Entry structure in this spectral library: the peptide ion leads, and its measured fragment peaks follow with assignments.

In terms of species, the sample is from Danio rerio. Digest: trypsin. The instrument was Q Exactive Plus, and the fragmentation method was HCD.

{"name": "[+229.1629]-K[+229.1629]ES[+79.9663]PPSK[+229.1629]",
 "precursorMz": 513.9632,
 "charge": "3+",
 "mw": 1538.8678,
 "mass": [481.301, 393.247, 487.304, 657.409, 642.885, 402.252, 642.385, 230.169, 480.967, 358.737, 651.890, 560.357, 475.298, 248.180, 344.739, 392.745, 486.971, 376.273, 691.874, 633.877, 110.070, 472.788, 175.118, 785.485, 329.208, 442.236, 651.391, 280.218, 628.361, 375.581, 419.778, 176.158, 294.215, 497.280, 500.282, 507.960, 379.249, 469.003, 488.786, 158.134],
 "relInt": [999, 783, 519, 342, 232, 155, 138, 130, 123, 115, 101, 100, 97, 87, 81, 81, 66, 53, 53, 49, 46, 45, 44, 43, 42, 38, 36, 34, 34, 32, 32, 32, 31, 29, 29, 27, 25, 24, 23, 23],
 "label": ["prec-H3PO4+++", "b(3)-H3PO4++", "", "y(4)", "", "", "", "tag ion", "", "b(2)++", "", "y(3)", "", "", "", "", "", "y(1)", "", "", "", "", "", "b(3)-H3PO4", "y(4)++", "b(3)++", "", "", "", "", "", "", "b(1)++", "", "", "prec-H2O+++", "", "", "", ""]}
Conf.: 99%

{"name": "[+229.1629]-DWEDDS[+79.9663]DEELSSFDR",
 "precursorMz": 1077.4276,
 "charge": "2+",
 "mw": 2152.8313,
 "mass": [1028.427, 175.118, 345.195, 775.340, 1037.432, 230.169, 982.441, 1019.423, 890.365, 248.179, 660.314, 1074.413, 1281.514, 724.357, 1166.487, 531.273, 114.381, 114.270, 611.274, 1097.467, 853.399, 1069.413, 114.326, 273.117, 138.054, 273.211, 959.386, 524.243, 1068.409, 1332.497, 503.278, 1898.724, 204.086, 964.430, 376.273, 120.080, 158.091, 112.086, 1711.664, 1881.728],
 "relInt": [999, 344, 275, 191, 172, 164, 135, 132, 131, 118, 98, 93, 89, 84, 72, 62, 57, 51, 50, 45, 45, 45, 43, 42, 41, 39, 39, 37, 35, 35, 34, 34, 32, 31, 30, 29, 29, 28, 27, 27],
 "label": ["prec-H3PO4++", "y(1)", "b(1)", "b(4)", "", "tag ion", "y(8)", "", "b(5)", "", "b(3)", "b(7)-H3PO4", "y(11)-H3PO4", "y(6)", "y(10)-H3PO4", "b(2)", "", "", "y(5)", "y(9)", "y(7)", "", "", "y(2)-NH3", "", "", "b(6)-H3PO4", "y(4)", "prec-H2O++", "b(9)-H3PO4", "a(2)", "", "", "y(8)-H2O", "", "imm(F)", "y(1)-NH3", "imm(R-NH3)", "y(14)-H3PO4", "b(14)-H3PO4"]}
Conf.: 99%